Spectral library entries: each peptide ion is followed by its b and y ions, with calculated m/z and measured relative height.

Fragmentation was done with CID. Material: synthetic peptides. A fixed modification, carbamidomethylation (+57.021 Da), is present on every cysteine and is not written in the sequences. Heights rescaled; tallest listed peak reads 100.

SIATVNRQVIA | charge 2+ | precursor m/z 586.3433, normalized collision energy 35
m/z: 201.123, RelativeIntensity: 2, id: b2
m/z: 203.139, RelativeIntensity: 11, id: y2
m/z: 272.160, RelativeIntensity: 1, id: b3
m/z: 302.207, RelativeIntensity: 2, id: y3
m/z: 373.208, RelativeIntensity: 2, id: b4
m/z: 430.266, RelativeIntensity: 2, id: y4
m/z: 435.743, RelativeIntensity: 5, id: b8²⁺
m/z: 472.277, RelativeIntensity: 3, id: b5
m/z: 485.277, RelativeIntensity: 56, id: b9²⁺
m/z: 486.285, RelativeIntensity: 7, id: y9²⁺
m/z: 541.819, RelativeIntensity: 100, id: b10²⁺
m/z: 542.827, RelativeIntensity: 3, id: y10²⁺
m/z: 700.410, RelativeIntensity: 9, id: y6
m/z: 742.421, RelativeIntensity: 3, id: b7
m/z: 799.478, RelativeIntensity: 3, id: y7
m/z: 870.479, RelativeIntensity: 7, id: b8
m/z: 900.526, RelativeIntensity: 4, id: y8
m/z: 969.548, RelativeIntensity: 61, id: b9
m/z: 971.563, RelativeIntensity: 7, id: y9

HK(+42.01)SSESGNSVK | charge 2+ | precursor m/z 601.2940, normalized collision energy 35
m/z: 246.181, RelativeIntensity: 4, id: y2
m/z: 306.143, RelativeIntensity: 3, id: b5²⁺
m/z: 308.172, RelativeIntensity: 58, id: b2
m/z: 333.213, RelativeIntensity: 4, id: y3
m/z: 435.191, RelativeIntensity: 3, id: b8²⁺
m/z: 478.707, RelativeIntensity: 4, id: b9²⁺
m/z: 504.278, RelativeIntensity: 9, id: y5
m/z: 532.765, RelativeIntensity: 25, id: y10²⁺
m/z: 591.310, RelativeIntensity: 18, id: y6
m/z: 611.278, RelativeIntensity: 7, id: b5
m/z: 698.310, RelativeIntensity: 4, id: b6
m/z: 755.332, RelativeIntensity: 8, id: b7
m/z: 807.384, RelativeIntensity: 22, id: y8
m/z: 869.375, RelativeIntensity: 3, id: b8
m/z: 894.416, RelativeIntensity: 100, id: y9
m/z: 956.407, RelativeIntensity: 2, id: b9
m/z: 1055.475, RelativeIntensity: 6, id: b10
m/z: 1064.522, RelativeIntensity: 30, id: y10

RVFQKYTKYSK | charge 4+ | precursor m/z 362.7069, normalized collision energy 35
m/z: 256.177, RelativeIntensity: 67, id: b2
m/z: 351.206, RelativeIntensity: 67, id: b8³⁺
m/z: 395.211, RelativeIntensity: 67, id: y6²⁺
m/z: 397.208, RelativeIntensity: 100, id: y3
m/z: 403.245, RelativeIntensity: 100, id: b3
m/z: 526.306, RelativeIntensity: 33, id: b8²⁺
m/z: 531.304, RelativeIntensity: 33, id: b4

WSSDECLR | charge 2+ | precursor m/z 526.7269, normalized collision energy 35
m/z: 175.119, RelativeIntensity: 20, id: y1
m/z: 274.119, RelativeIntensity: 24, id: b2
m/z: 288.203, RelativeIntensity: 13, id: y2
m/z: 289.142, RelativeIntensity: 2, id: y4²⁺
m/z: 390.171, RelativeIntensity: 2, id: y6²⁺
m/z: 448.234, RelativeIntensity: 36, id: y3
m/z: 476.178, RelativeIntensity: 6, id: b4
m/z: 577.276, RelativeIntensity: 19, id: y4
m/z: 605.220, RelativeIntensity: 4, id: b5
m/z: 692.303, RelativeIntensity: 17, id: y5
m/z: 779.335, RelativeIntensity: 100, id: y6
m/z: 866.367, RelativeIntensity: 25, id: y7
m/z: 878.335, RelativeIntensity: 2, id: b7

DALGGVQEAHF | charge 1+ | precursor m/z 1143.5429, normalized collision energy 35
m/z: 374.182, RelativeIntensity: 3, id: y3
m/z: 503.225, RelativeIntensity: 5, id: y4
m/z: 513.267, RelativeIntensity: 3, id: b6
m/z: 631.283, RelativeIntensity: 7, id: y5
m/z: 641.325, RelativeIntensity: 3, id: b7
m/z: 730.352, RelativeIntensity: 4, id: y6
m/z: 770.368, RelativeIntensity: 12, id: b8
m/z: 787.373, RelativeIntensity: 8, id: y7
m/z: 841.405, RelativeIntensity: 25, id: b9
m/z: 844.395, RelativeIntensity: 25, id: y8
m/z: 957.479, RelativeIntensity: 17, id: y9
m/z: 978.464, RelativeIntensity: 100, id: b10
m/z: 1028.516, RelativeIntensity: 62, id: y10

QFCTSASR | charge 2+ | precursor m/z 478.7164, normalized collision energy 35
m/z: 175.119, RelativeIntensity: 18, id: y1
m/z: 261.138, RelativeIntensity: 2, id: y5²⁺
m/z: 262.151, RelativeIntensity: 19, id: y2
m/z: 276.134, RelativeIntensity: 10, id: b2
m/z: 333.188, RelativeIntensity: 21, id: y3
m/z: 341.153, RelativeIntensity: 25, id: y6²⁺
m/z: 414.687, RelativeIntensity: 10, id: y7²⁺
m/z: 420.220, RelativeIntensity: 100, id: y4
m/z: 436.165, RelativeIntensity: 11, id: b3
m/z: 521.268, RelativeIntensity: 42, id: y5
m/z: 537.213, RelativeIntensity: 5, id: b4
m/z: 624.245, RelativeIntensity: 1, id: b5
m/z: 681.298, RelativeIntensity: 32, id: y6
m/z: 695.282, RelativeIntensity: 3, id: b6
m/z: 782.314, RelativeIntensity: 3, id: b7
m/z: 828.367, RelativeIntensity: 4, id: y7

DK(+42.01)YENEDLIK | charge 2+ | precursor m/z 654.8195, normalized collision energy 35
m/z: 260.197, RelativeIntensity: 5, id: y2
m/z: 286.140, RelativeIntensity: 31, id: b2
m/z: 373.281, RelativeIntensity: 3, id: y3
m/z: 430.722, RelativeIntensity: 2, id: y7²⁺
m/z: 449.203, RelativeIntensity: 22, id: b3
m/z: 488.308, RelativeIntensity: 7, id: y4
m/z: 578.246, RelativeIntensity: 7, id: b4
m/z: 597.306, RelativeIntensity: 6, id: y9²⁺
m/z: 617.350, RelativeIntensity: 7, id: y5
m/z: 692.289, RelativeIntensity: 2, id: b5
m/z: 731.393, RelativeIntensity: 17, id: y6
m/z: 821.331, RelativeIntensity: 4, id: b6
m/z: 860.436, RelativeIntensity: 39, id: y7
m/z: 936.358, RelativeIntensity: 2, id: b7
m/z: 1023.499, RelativeIntensity: 100, id: y8
m/z: 1049.442, RelativeIntensity: 6, id: b8
m/z: 1162.526, RelativeIntensity: 14, id: b9

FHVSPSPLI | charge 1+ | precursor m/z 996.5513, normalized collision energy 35
m/z: 285.135, RelativeIntensity: 10, id: b2
m/z: 342.239, RelativeIntensity: 40, id: y3
m/z: 384.203, RelativeIntensity: 25, id: b3
m/z: 429.271, RelativeIntensity: 10, id: y4
m/z: 471.235, RelativeIntensity: 34, id: b4
m/z: 526.324, RelativeIntensity: 73, id: y5
m/z: 568.288, RelativeIntensity: 6, id: b5
m/z: 613.356, RelativeIntensity: 54, id: y6
m/z: 655.320, RelativeIntensity: 39, id: b6
m/z: 712.424, RelativeIntensity: 17, id: y7
m/z: 752.373, RelativeIntensity: 3, id: b7
m/z: 849.483, RelativeIntensity: 15, id: y8
m/z: 865.457, RelativeIntensity: 100, id: b8

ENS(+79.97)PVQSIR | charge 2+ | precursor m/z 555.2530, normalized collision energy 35
m/z: 175.119, RelativeIntensity: 18, id: y1
m/z: 244.093, RelativeIntensity: 3, id: b2
m/z: 288.203, RelativeIntensity: 12, id: y2
m/z: 350.211, RelativeIntensity: 4, id: y6²⁺
m/z: 375.235, RelativeIntensity: 100, id: y3
m/z: 411.091, RelativeIntensity: 6, id: b3
m/z: 433.710, RelativeIntensity: 3, id: y7²⁺
m/z: 503.294, RelativeIntensity: 56, id: y4
m/z: 508.144, RelativeIntensity: 2, id: b4
m/z: 602.362, RelativeIntensity: 3, id: y5
m/z: 607.212, RelativeIntensity: 3, id: b5
m/z: 699.415, RelativeIntensity: 23, id: y6
m/z: 735.271, RelativeIntensity: 4, id: b6
m/z: 866.413, RelativeIntensity: 5, id: y7
m/z: 935.387, RelativeIntensity: 1, id: b8

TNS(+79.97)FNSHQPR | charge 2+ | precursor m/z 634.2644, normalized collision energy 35
m/z: 216.098, RelativeIntensity: 12, id: b2
m/z: 272.172, RelativeIntensity: 100, id: y2
m/z: 312.664, RelativeIntensity: 4, id: y5²⁺
m/z: 369.686, RelativeIntensity: 3, id: y6²⁺
m/z: 383.096, RelativeIntensity: 20, id: b3
m/z: 400.230, RelativeIntensity: 73, id: y3
m/z: 434.653, RelativeIntensity: 5, id: b7²⁺
m/z: 443.220, RelativeIntensity: 20, id: y7²⁺
m/z: 526.719, RelativeIntensity: 89, id: y8²⁺
m/z: 530.165, RelativeIntensity: 7, id: b4
m/z: 537.289, RelativeIntensity: 50, id: y4
m/z: 547.209, RelativeIntensity: 13, id: b9²⁺
m/z: 583.741, RelativeIntensity: 24, id: y9²⁺
m/z: 624.321, RelativeIntensity: 24, id: y5
m/z: 644.208, RelativeIntensity: 1, id: b5
m/z: 731.240, RelativeIntensity: 1, id: b6
m/z: 738.364, RelativeIntensity: 42, id: y6
m/z: 868.299, RelativeIntensity: 29, id: b7
m/z: 885.433, RelativeIntensity: 80, id: y7
m/z: 996.357, RelativeIntensity: 57, id: b8
m/z: 1052.431, RelativeIntensity: 9, id: y8
m/z: 1093.410, RelativeIntensity: 5, id: b9
m/z: 1166.474, RelativeIntensity: 1, id: y9

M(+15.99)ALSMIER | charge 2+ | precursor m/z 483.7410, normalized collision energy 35
m/z: 175.119, RelativeIntensity: 8, id: y1
m/z: 219.080, RelativeIntensity: 32, id: b2
m/z: 304.162, RelativeIntensity: 17, id: y2
m/z: 332.164, RelativeIntensity: 41, id: b3
m/z: 374.705, RelativeIntensity: 2, id: y6²⁺
m/z: 417.246, RelativeIntensity: 17, id: y3
m/z: 419.196, RelativeIntensity: 9, id: b4
m/z: 548.286, RelativeIntensity: 17, id: y4
m/z: 550.236, RelativeIntensity: 4, id: b5
m/z: 635.318, RelativeIntensity: 100, id: y5
m/z: 663.320, RelativeIntensity: 4, id: b6
m/z: 748.402, RelativeIntensity: 52, id: y6
m/z: 792.363, RelativeIntensity: 5, id: b7
m/z: 819.439, RelativeIntensity: 7, id: y7

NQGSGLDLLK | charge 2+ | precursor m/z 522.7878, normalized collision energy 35
m/z: 243.109, RelativeIntensity: 27, id: b2
m/z: 260.197, RelativeIntensity: 6, id: y2
m/z: 300.130, RelativeIntensity: 4, id: b3
m/z: 301.200, RelativeIntensity: 2, id: y5²⁺
m/z: 373.281, RelativeIntensity: 6, id: y3
m/z: 387.162, RelativeIntensity: 5, id: b4
m/z: 401.737, RelativeIntensity: 1, id: y8²⁺
m/z: 444.184, RelativeIntensity: 2, id: b5
m/z: 465.766, RelativeIntensity: 13, id: y9²⁺
m/z: 488.308, RelativeIntensity: 9, id: y4
m/z: 557.268, RelativeIntensity: 2, id: b6
m/z: 601.392, RelativeIntensity: 4, id: y5
m/z: 658.413, RelativeIntensity: 16, id: y6
m/z: 672.295, RelativeIntensity: 4, id: b7
m/z: 745.445, RelativeIntensity: 12, id: y7
m/z: 785.379, RelativeIntensity: 4, id: b8
m/z: 802.467, RelativeIntensity: 100, id: y8
m/z: 898.463, RelativeIntensity: 5, id: b9

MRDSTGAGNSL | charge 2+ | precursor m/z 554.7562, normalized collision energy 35
m/z: 219.134, RelativeIntensity: 17, id: y2
m/z: 288.149, RelativeIntensity: 6, id: b2
m/z: 333.177, RelativeIntensity: 2, id: y3
m/z: 390.198, RelativeIntensity: 10, id: y4
m/z: 403.176, RelativeIntensity: 4, id: b3
m/z: 445.693, RelativeIntensity: 10, id: b9²⁺
m/z: 461.235, RelativeIntensity: 8, id: y5
m/z: 489.236, RelativeIntensity: 100, id: y10²⁺
m/z: 490.208, RelativeIntensity: 54, id: b4
m/z: 518.257, RelativeIntensity: 23, id: y6
m/z: 591.255, RelativeIntensity: 19, id: b5
m/z: 619.305, RelativeIntensity: 6, id: y7
m/z: 648.277, RelativeIntensity: 12, id: b6
m/z: 719.314, RelativeIntensity: 52, id: b7
m/z: 776.336, RelativeIntensity: 13, id: b8
m/z: 821.364, RelativeIntensity: 6, id: y9
m/z: 890.378, RelativeIntensity: 38, id: b9
m/z: 977.465, RelativeIntensity: 8, id: y10